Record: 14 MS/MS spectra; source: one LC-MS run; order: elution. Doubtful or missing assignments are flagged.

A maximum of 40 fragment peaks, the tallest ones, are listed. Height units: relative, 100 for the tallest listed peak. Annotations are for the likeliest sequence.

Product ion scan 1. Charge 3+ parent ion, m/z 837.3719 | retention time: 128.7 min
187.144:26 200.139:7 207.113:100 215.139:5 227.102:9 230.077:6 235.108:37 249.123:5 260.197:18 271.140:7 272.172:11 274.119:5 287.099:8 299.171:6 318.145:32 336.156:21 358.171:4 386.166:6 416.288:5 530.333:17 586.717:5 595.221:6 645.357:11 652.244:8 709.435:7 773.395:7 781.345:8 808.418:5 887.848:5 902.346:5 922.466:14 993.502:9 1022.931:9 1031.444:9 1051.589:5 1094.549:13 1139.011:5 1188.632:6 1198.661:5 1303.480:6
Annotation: 187.144 [int(TI-CO)]; 207.113 [a_2]; 215.139 [int(TI)]; 230.077 [int(DN)]; 235.108 [b_2]; 249.123 [int(FT)]; 260.197 [y_2]; 271.140 [int(NGV)]; 287.099 [int(GDN)]; 318.145 [b_3-H2O]; 336.156 [b_3]; 386.166 [int(GDNV)]; 416.288 [y_4]; 530.333 [y_5]; 645.357 [y_6]; 781.345 [y_14++]; 808.418 [y_7]; 922.466 [y_8]; 993.502 [y_9]; 1022.931 [y_19-NH3++]; 1031.444 [y_19++]; 1094.549 [y_10]; 1303.480 [b_12]
Putative IDs:
1) SFTIGDNVDSDNITANYDNGVLK + a calcium ion in place of two protons (+37.947 Da) (site open) (prob. 0.90)

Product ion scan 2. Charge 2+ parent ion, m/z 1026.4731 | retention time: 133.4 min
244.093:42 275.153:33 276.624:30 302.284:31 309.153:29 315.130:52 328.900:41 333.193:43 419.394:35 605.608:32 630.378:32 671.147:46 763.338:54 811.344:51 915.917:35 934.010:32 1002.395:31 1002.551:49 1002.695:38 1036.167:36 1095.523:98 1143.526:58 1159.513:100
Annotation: 244.093 [b_3]; 315.130 [b_4]; 333.193 [y_2]; 1143.526 [y_10]
Putative IDs:
1) GADAVFTM[Oxidation]VPPNMNAADWK with an M+1 precursor (prob. 0.50)
2) GADAVFTMVPPNM[Oxidation]NAADWK with an M+1 precursor (prob. 0.10)
Too few site-determining ions to place the modification firmly.

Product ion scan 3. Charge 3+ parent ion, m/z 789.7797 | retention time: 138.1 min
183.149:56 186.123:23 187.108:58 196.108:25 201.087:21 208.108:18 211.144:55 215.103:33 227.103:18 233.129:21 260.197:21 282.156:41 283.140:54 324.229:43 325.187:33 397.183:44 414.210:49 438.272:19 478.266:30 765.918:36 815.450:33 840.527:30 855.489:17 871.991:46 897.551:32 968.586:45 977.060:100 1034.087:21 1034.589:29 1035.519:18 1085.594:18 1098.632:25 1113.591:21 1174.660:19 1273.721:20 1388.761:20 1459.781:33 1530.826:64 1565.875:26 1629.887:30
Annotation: 183.149 [int(PI-CO)]; 186.123 [int(GK)]; 187.108 [int(DV-CO)]; 211.144 [int(PI)]; 215.103 [int(DV)]; 260.197 [y_2]; 282.156 [b_3-H2O]; 283.140 [b_3-NH3]; 324.229 [int(PIL)]; 325.187 [int(NPI)]; 397.183 [b_4-NH3]; 414.210 [b_4]; 438.272 [int(NPIL)]; 765.918 [y_14++]; 815.450 [y_15++]; 855.489 [y_8]; 871.991 [y_16++]; 977.060 [y_18++]; 1034.087 [y_19++]; 1034.589 [y_19++ isotope]; 1174.660 [y_10]; 1273.721 [y_11]; 1388.761 [y_12]; 1459.781 [y_13]; 1530.826 [y_14]; 1629.887 [y_15]
Putative IDs:
1) NGKNPILVAADVYRPAAVEQLK with an M+1 precursor (prob. 0.99)
Calculated mass: 2365.3118 Da | Intensity explained: 74% | Backbone bonds with an ion: 11 of 21 | Order taken from the database: N1-K3, P5-I6, Y13-R14, P15-Q20, L21-K22

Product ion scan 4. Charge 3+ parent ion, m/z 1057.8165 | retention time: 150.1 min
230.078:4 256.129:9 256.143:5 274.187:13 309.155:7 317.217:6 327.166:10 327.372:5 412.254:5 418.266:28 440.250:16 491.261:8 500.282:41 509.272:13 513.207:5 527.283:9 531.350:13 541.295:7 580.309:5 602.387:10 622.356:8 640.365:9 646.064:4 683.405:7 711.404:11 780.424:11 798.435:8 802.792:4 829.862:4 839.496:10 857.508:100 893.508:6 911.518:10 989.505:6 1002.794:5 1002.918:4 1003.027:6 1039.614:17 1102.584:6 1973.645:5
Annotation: 274.187 [y_2]; 500.282 [y_4]; 989.505 [y_8]; 1002.794 [y_26+++]; 1102.584 [y_9]
Putative IDs:
1) YIYHGNDGTSM[Oxidation]PWNDTAQLNFLDPEVR with an M+2 precursor (prob. 0.45)
2) YIYHGNDGTSMPW[Oxidation]NDTAQLNFLDPEVR with an M+2 precursor (prob. 0.10)
Too few site-determining ions to place the modification firmly.

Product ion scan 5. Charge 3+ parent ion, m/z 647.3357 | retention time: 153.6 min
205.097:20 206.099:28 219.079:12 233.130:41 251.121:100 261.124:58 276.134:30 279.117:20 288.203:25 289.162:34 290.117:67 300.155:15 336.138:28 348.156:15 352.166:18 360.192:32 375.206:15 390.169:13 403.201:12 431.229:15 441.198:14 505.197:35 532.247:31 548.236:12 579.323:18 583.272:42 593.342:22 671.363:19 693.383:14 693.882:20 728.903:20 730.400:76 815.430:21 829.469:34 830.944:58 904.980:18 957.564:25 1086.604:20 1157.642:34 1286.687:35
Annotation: 205.097 [int(FG)]; 251.121 [a_2]; 276.134 [int(GFA)]; 279.117 [b_2]; 300.155 [int(AVE)]; 336.138 [b_3]; 352.166 [int(FGF)]; 375.206 [int(GFAV)]; 579.323 [y_10++]; 593.342 [y_5]; 693.383 [y_12++]; 693.882 [y_12++ isotope]; 728.903 [y_13++]; 730.400 [y_6]; 829.469 [y_7]; 830.944 [y_15++]; 957.564 [y_8]; 1086.604 [y_9]; 1157.642 [y_10]; 1286.687 [y_11]
Putative IDs:
1) MFGFAVEAEKVHAALYR with an M+1 precursor (prob. 0.99)
Calculated mass: 1937.9822 Da | Intensity explained: 53% | Backbone bonds with an ion: 11 of 16 | Order taken from the database: M1-F2, A13-R17

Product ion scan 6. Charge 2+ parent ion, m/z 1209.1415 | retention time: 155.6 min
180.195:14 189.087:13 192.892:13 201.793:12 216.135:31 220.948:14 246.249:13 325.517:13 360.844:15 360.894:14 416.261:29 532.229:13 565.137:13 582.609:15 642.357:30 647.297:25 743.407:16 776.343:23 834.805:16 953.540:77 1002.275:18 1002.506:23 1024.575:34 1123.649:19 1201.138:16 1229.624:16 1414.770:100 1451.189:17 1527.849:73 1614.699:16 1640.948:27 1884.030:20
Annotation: 189.087 [b_2]; 216.135 [int(SK)]; 416.261 [y_4]; 642.357 [y_6]; 647.297 [b_6]; 743.407 [y_7]; 776.343 [b_7]; 953.540 [y_9]; 1002.506 [b_9]; 1024.575 [y_10]; 1123.649 [y_11]; 1414.770 [y_14]; 1527.849 [y_15]; 1640.948 [y_16]; 1884.030 [y_18]
Putative IDs:
1) STESKNELLGFSVAPLTPELAGR with an M+1 precursor (prob. 0.99)
Calculated mass: 2415.2646 Da | Intensity explained: 69% | Backbone bonds with an ion: 12 of 22 | Order taken from the database: S1-T2, E3-K5, G10-S12, P15-L16, P18-E19, L20-R23

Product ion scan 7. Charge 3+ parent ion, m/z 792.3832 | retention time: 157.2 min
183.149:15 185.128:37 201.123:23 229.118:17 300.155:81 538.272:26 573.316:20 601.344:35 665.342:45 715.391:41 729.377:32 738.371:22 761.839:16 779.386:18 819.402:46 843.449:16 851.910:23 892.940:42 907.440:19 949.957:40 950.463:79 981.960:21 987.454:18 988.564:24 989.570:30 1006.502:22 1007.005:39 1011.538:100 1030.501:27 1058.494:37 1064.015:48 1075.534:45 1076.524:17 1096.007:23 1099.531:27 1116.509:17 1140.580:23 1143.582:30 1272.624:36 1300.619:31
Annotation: -
Putative IDs: unidentified

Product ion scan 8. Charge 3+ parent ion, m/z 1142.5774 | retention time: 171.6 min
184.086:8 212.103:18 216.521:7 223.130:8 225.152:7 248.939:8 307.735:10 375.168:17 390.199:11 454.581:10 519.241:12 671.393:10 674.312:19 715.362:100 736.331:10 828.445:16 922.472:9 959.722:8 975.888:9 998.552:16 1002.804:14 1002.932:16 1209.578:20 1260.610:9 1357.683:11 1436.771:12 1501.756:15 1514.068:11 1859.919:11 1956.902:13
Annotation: 212.103 [int(PN)]; 375.168 [int(YPN)]; 390.199 [y_3]; 519.241 [y_4]; 674.312 [int(PNYEAV)]; 715.362 [y_6]; 828.445 [y_7]; 922.472 [b_8]; 998.552 [y_9]; 1209.578 [b_11]; 1501.756 [y_13]
Putative IDs:
1) FKTATMELESALIVEPYPNYEAVIPVENEK with an M+1 precursor (prob. 0.90)
Calculated mass: 3423.7160 Da | Intensity explained: 57% | Backbone bonds with an ion: 8 of 29 | Order taken from the database: F1-L8, E9-A11, L12-Y17, P18-E21, A22-V23, P25-V26, N28-K30

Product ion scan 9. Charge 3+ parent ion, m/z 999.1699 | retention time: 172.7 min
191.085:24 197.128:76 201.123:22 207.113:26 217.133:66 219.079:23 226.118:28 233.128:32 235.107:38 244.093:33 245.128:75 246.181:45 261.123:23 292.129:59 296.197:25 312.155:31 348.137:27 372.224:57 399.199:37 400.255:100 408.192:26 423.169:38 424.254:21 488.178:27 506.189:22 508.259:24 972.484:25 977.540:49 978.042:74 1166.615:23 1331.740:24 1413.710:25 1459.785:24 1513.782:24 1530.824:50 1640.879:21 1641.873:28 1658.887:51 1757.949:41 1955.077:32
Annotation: 191.085 [a_2]; 219.079 [b_2]; 246.181 [y_2]; 292.129 [int(SFG)]; 296.197 [int(PVV)]; 312.155 [int(DPV)]; 348.137 [b_3-H2O]; 423.169 [b_4]; 424.254 [int(PVVQ)]; 506.189 [int(QDFD)]; 977.540 [y_17++]; 978.042 [y_17++ isotope]; 1459.785 [y_12]; 1530.824 [y_13]; 1640.879 [y_14-H2O]; 1641.873 [y_14-H2O isotope]; 1658.887 [y_14]; 1757.949 [y_15]
Putative IDs:
1) MSFGIQDFDPVVQAEINRPQSFELVK with an M+1 precursor (prob. 0.80)
2) MSFGIQ[Deamidated]DFDPVVQAEINRPQSFELVK (prob. 0.10)
Either deamidation, or the instrument picked a heavier isotope.

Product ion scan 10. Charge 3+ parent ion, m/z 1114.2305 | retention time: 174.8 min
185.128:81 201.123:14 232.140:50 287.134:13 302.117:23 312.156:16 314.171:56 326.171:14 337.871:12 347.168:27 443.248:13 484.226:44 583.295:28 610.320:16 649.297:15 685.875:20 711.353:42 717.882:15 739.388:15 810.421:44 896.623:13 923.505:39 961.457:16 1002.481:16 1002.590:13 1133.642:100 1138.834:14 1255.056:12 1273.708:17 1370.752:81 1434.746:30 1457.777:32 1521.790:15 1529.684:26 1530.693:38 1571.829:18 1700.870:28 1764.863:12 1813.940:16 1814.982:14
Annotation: 185.128 [b_2]; 232.140 [y_2]; 287.134 [int(GQT)]; 302.117 [int(PGM[Oxidation])]; 314.171 [b_3]; 347.168 [y_3]; 443.248 [int(TIEV)]; 484.226 [y_4]; 583.295 [y_5]; 649.297 [b_6]; 711.353 [y_6]; 717.882 [y_13++]; 810.421 [y_7]; 923.505 [y_8]; 1133.642 [y_10]; 1273.708 [y_12-CH4SO]; 1370.752 [y_13-CH4SO]; 1434.746 [y_13]; 1457.777 [y_14-CH4SO]; 1521.790 [y_14]; 1571.829 [y_15-CH4SO]; 1700.870 [y_16-CH4SO]; 1764.863 [y_16]
Putative IDs:
1) LAEMGFSVGQTIEVIENSPGM[Oxidation]PLLVQVHDGR with an M+1 precursor (prob. 0.75)
2) LAEMGFSVGQTIEVIENSP[Oxidation]GMPLLVQVHDGR with an M+1 precursor (prob. 0.15)
Too few site-determining ions to place the modification firmly.

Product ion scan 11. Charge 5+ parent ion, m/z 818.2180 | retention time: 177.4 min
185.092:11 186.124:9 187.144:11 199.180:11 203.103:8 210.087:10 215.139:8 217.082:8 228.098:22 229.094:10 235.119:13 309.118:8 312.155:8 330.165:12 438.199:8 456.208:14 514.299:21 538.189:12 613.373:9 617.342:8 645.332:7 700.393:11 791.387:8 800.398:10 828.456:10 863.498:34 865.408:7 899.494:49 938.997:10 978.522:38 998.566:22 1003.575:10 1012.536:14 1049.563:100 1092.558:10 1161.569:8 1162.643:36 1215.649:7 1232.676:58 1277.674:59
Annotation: 203.103 [a_2]; 514.299 [y_4]; 613.373 [y_5]; 700.393 [y_6]; 828.456 [y_7]; 899.494 [y_8]; 998.566 [y_9]; 1215.649 [y_11-NH3]; 1232.676 [y_11]
Putative IDs:
1) ETNNNVLLDEHIEQIMAVFASKEEVPHVAQSVPLER with an M+1 precursor (prob. 0.50)

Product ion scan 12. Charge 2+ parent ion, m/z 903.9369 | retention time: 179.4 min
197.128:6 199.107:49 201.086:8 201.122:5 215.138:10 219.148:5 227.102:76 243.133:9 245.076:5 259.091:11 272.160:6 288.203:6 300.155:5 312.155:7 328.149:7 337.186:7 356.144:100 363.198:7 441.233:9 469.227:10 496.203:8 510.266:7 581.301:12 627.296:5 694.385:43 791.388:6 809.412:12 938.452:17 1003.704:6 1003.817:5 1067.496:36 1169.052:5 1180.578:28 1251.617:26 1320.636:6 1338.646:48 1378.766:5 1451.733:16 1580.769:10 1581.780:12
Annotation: 199.107 [a_2]; 201.122 [int(IS)]; 215.138 [int(EI-CO)]; 227.102 [b_2]; 243.133 [int(EI)]; 245.076 [int(ED)]; 259.091 [int(EE)]; 272.160 [int(ISA)]; 300.155 [int(DLA)]; 328.149 [a_3]; 356.144 [b_3]; 363.198 [y_3]; 441.233 [a_4]; 469.227 [b_4]; 510.266 [y_4]; 581.301 [y_5]; 627.296 [b_6]; 694.385 [y_6]; 809.412 [y_7]; 938.452 [y_8]; 1067.496 [y_9]; 1180.578 [y_10]; 1251.617 [y_11]; 1320.636 [y_12-H2O]; 1338.646 [y_12]; 1451.733 [y_13]; 1580.769 [y_14]; 1581.780 [y_14 isotope]
Putative IDs:
1) PEEISALEEDLAFTSR (prob. 0.99)
Calculated mass: 1805.8683 Da | Intensity explained: 89% | Backbone bonds with an ion: 12 of 15 | Termini: one end was not made by the enzyme | Order taken from the database: P1-E2, T14-R16

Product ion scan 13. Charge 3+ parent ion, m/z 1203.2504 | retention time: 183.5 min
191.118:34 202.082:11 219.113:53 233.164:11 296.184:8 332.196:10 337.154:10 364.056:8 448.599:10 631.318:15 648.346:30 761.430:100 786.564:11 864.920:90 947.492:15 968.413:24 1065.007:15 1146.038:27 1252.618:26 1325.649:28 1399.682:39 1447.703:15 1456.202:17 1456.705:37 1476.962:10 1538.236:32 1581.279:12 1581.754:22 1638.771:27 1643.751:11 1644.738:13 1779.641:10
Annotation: 191.118 [a_2]; 202.082 [int(NS)]; 219.113 [b_2]; 332.196 [b_3]; 631.318 [y_5-NH3]; 648.346 [y_5]; 761.430 [y_6]; 864.920 [y_14++]; 947.492 [y_8]; 1065.007 [y_18++]; 1252.618 [y_21++]; 1399.682 [y_23++]; 1447.703 [y_24-H2O++]; 1456.705 [y_24++]; 1538.236 [y_25++]; 1581.754 [y_26++]; 1638.771 [y_27++]; 1644.738 [b_28-NH3++]
Putative IDs:
1) AFINSYNFFVLYAN[Deamidated]VDGFRYEEADIPFTQR (prob. 0.40)
2) AFINSYN[Deamidated]FFVLYANVDGFRYEEADIPFTQR (prob. 0.40)
3) AFINSYNFFVLYANVDGFRYEEADIPFTQR with an M+1 precursor (prob. 0.10)
Either deamidation, or the instrument picked a heavier isotope.

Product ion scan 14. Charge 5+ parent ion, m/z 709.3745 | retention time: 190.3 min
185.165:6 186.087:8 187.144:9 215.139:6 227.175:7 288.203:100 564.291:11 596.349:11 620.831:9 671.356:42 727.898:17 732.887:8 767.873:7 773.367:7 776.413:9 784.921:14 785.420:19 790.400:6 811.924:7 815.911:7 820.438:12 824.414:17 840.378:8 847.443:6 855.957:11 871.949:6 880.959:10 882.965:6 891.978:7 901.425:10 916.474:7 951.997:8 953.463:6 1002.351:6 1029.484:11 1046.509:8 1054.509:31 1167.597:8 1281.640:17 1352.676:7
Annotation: 186.087 [int(AN)]; 187.144 [int(TL-CO)]; 215.139 [int(TL)]; 227.175 [int(LL)]; 288.203 [y_2]; 564.291 [y_9++]; 620.831 [y_10++]; 671.356 [y_11++]; 727.898 [y_12++]; 767.873 [b_12++]; 773.367 [b_6]; 776.413 [y_13-NH3++]; 784.921 [y_13++]; 785.420 [y_13++ isotope]; 811.924 [y_14-NH3++]; 820.438 [y_14++]; 824.414 [b_13++]; 847.443 [y_15-NH3++]; 855.957 [y_15++]; 871.949 [b_14-H2O++]; 880.959 [b_14++]; 882.965 [y_16-NH3++]; 901.425 [b_7]; 916.474 [b_15++]; 951.997 [b_16++]; 1029.484 [b_8]
Putative IDs:
1) M[Oxidation]LDHLFQQKFETLLAAANITINGNRPWDIR with an M+1 precursor (prob. 0.90)
Calculated mass: 3540.8300 Da | Intensity explained: 73% | Backbone bonds with an ion: 14 of 29 | Order taken from the database: M1-F6, K9-T12, N22-D28, I29-R30

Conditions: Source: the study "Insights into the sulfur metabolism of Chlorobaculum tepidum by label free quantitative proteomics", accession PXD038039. This sample is of Chlorobaculum tepidum TLS origin. Conditions of this sample: material: whole cell lysate; time: 40 hours post incubation. Digest: trypsin. Fragment ions were generated by HCD.